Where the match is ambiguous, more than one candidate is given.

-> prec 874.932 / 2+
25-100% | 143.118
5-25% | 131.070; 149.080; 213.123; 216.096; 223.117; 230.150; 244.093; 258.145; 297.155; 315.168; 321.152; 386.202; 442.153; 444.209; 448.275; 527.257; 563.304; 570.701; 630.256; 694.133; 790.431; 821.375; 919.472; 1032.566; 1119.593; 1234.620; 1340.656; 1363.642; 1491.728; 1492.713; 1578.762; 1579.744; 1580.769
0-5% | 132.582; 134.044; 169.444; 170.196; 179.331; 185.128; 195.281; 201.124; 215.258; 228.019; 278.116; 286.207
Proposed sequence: (cam)-ISGAEDSIENIDTTVK
Estimated confidence: moderate, 75%
Observed mass: 1747.849 Da
Peak annotations:
y4: 448.275
y5: 563.304
y7: 790.431
y8: 919.472
y9: 1032.566
y10: 1119.593
y11: 1234.620
y12: 1363.642
y14: 1491.728
y15: 1578.762
b2: 258.145
b3: 315.168
b4: 386.202
b3-H2O: 297.155
a1: 143.118
a2: 230.150
int(SI): 201.124
int(SGA): 216.096
int(EN): 244.093
int(SIEN): 444.209

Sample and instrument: The sample analysed here came from Mus musculus. Recorded for this sample: strain: C57BL/6; material: testis extract; genotype: Mael knockout; time: 3 months of age; treatment: anti-ORF1p immunoprecipitation; rnase treatment: RNase A, T1 and I. The enzyme used for digestion was trypsin. Fragment spectra were generated by HCD and measured on Q Exactive.